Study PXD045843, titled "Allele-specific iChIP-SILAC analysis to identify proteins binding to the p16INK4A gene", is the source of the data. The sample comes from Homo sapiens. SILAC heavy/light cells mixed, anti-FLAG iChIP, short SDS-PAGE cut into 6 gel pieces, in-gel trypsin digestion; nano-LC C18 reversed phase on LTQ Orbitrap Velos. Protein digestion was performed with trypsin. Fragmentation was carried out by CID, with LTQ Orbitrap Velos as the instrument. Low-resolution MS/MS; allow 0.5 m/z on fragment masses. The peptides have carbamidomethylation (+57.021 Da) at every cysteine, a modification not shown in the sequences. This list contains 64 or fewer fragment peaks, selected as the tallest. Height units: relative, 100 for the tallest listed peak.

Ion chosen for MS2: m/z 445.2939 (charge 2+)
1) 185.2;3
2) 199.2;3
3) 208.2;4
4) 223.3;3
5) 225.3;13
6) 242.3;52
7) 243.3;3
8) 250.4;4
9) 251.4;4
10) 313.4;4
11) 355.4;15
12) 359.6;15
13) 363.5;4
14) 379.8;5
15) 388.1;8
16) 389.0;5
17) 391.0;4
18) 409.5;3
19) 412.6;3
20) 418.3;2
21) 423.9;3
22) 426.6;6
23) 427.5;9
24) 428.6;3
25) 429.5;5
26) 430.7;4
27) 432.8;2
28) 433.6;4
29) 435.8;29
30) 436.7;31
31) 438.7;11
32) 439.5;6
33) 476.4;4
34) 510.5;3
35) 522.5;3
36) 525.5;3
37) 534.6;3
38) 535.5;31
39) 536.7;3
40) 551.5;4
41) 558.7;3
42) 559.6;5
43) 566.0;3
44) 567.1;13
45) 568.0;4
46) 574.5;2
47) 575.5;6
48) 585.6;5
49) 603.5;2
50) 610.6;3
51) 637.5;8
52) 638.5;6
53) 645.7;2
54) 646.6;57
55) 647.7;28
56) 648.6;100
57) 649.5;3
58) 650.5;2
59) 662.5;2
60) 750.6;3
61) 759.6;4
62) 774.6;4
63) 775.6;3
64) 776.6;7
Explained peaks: y5 535.5, y6 648.6, y7 776.6, b2 242.3, b3 355.4, b5 551.5, y2-NH3 223.3, y7-NH3 759.6, b2-NH3 225.3, prec-H2O^2 436.7, y6 13C 649.5
Assignment: IQLPVVSK(+6.02)
Assignment confidence: 99%
Alternatives: none close
Modified residues: a heavy SILAC label on K8; Formula: C35[13C]6H74N10O11; Theoretical neutral mass: 888.5740 Da; Mass error: -0.8 ppm; Matched intensity: 44%; Backbone bonds with an ion: 4 of 7; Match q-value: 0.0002; Species: Homo sapiens; Precursor neutral mass: 888.573 Da; Residues the ladder does not order: P4-V5, V6-K8